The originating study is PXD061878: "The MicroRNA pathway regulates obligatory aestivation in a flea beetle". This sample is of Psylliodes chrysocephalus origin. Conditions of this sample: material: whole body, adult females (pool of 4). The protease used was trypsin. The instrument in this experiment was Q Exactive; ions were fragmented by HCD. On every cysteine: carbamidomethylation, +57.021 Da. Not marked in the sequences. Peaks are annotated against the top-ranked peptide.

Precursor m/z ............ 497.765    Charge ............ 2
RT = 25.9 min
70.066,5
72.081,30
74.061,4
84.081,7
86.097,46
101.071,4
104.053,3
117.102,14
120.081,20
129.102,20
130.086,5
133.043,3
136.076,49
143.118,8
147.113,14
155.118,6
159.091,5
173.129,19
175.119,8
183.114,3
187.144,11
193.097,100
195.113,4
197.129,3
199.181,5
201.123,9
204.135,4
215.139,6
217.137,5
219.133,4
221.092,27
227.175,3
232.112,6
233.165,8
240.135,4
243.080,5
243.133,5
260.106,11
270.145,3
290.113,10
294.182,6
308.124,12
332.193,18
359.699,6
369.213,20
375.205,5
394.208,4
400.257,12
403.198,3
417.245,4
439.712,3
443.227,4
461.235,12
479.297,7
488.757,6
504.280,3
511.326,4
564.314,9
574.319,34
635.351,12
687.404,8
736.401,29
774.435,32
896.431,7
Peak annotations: imm(K-NH3) (84.081), imm(L/I) (86.097), imm(Q) (101.071), y1-H2O (129.102), y1-NH3 (130.086), imm(Y) (136.076), y1 (147.113), internal-SI-CO (173.129), internal-SI-H2O (183.114), a2 (193.097), internal-IL-CO (199.181), internal-SI (201.123), internal-LE-CO (215.139), b2 (221.092), internal-IL (227.175), internal-LE (243.133), b3-H2O (290.113), b3 (308.124), y3 (332.193), b4-H2O (403.198), y4-H2O (443.227), y4 (461.235), precursor-H2O++ (488.757), y5 (574.319), y6 (687.404), y7 (774.435)
Possible sequences: {"GYSILEGQK": "high"}
Chemical formula: C44H71N11O15 | Calculated mass: 993.5131 Da | Matched intensity: 60% | Backbone bonds with an ion: 6 of 8 | Protein's organism: Psylliodes chrysocephalus | Precursor neutral mass: 993.515 Da | Residues the ladder does not order: G1-Y2, G7-Q8
Further peaks fit a co-eluting peptide: VCTAFIER (2+), giving y1 (175.119), b2 (260.106), y3 (417.245), y4 (564.314), y5 (635.351), y6 (736.401), y7 (896.431)